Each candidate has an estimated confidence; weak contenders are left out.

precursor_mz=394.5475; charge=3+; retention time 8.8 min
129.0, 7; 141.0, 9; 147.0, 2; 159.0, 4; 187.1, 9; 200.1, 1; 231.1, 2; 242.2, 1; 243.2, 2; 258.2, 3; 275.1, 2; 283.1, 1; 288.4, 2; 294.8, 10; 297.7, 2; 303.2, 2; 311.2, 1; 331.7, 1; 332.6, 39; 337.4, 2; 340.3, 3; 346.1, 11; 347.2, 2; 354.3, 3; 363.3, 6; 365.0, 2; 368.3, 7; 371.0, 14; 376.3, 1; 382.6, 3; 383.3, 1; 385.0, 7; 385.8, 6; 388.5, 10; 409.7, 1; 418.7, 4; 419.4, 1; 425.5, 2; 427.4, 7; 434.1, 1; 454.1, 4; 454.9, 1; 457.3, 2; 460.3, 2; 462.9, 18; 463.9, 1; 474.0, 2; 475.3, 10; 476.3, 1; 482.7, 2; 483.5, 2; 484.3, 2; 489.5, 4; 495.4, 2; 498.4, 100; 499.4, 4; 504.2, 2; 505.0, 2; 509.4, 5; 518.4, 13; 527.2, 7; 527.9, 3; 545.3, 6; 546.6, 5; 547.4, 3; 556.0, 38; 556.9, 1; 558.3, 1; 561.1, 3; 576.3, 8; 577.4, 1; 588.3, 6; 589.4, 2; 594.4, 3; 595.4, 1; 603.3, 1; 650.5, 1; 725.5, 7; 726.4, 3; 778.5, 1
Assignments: y1 +K = 147.0, y5 = 475.3, y6 +L = 588.3, y6²⁺ = 294.8, y7 +H = 725.5, y7²⁺ = 363.3, y8²⁺ +K = 427.4, y9²⁺ +A = 462.9, y10²⁺ +A = 498.4, y10³⁺ = 332.6, y11²⁺ +D = 556.0, y11³⁺ = 371.0, b2 +AD = 187.1, b6 = 594.4, b10²⁺ = 482.7, b11²⁺ +A = 518.4, b6-H2O = 576.3, a2 = 159.0, y4 or b11³⁺ = 346.1, precursor-H2O³⁺ = 388.5, y5 isotope = 476.3, b6-H2O isotope = 577.4, y6 isotope = 589.4, b6 isotope = 595.4, y7 isotope = 726.4
Proposed peptides:
1) ADAAKHLEAGAK [99%]
Molecular formula: C50H84N16O17
Calculated monoisotopic mass: 1180.6200 Da
Share of listed intensity explained: 69%
Bond coverage: 9 of 11
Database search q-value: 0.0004
Protein match: Glyceraldehyde-3-phosphate dehydrogenase 1 (gapA, P09124)
Residues: 104-115
Taxon: Bacillus subtilis
Measured neutral mass: 1180.621 Da
Residues whose order the peaks leave open: E8-G10

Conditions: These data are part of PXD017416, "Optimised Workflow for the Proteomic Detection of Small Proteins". Sampled organism(s): Bacillus subtilis subsp. subtilis str. 168. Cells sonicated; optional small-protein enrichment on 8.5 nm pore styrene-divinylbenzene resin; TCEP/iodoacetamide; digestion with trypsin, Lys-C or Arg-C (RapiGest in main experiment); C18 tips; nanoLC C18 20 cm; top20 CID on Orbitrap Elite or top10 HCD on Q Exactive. Recorded for this sample: strain: 168 trp+; material: cells (intracellular proteins); extract: Arg-C digest; method: LTQ Orbitrap Elite, CID. For digestion, trypsin was used. Fragment ions were generated by CID. Fragments were measured at unit resolution, so match them within 0.5 m/z.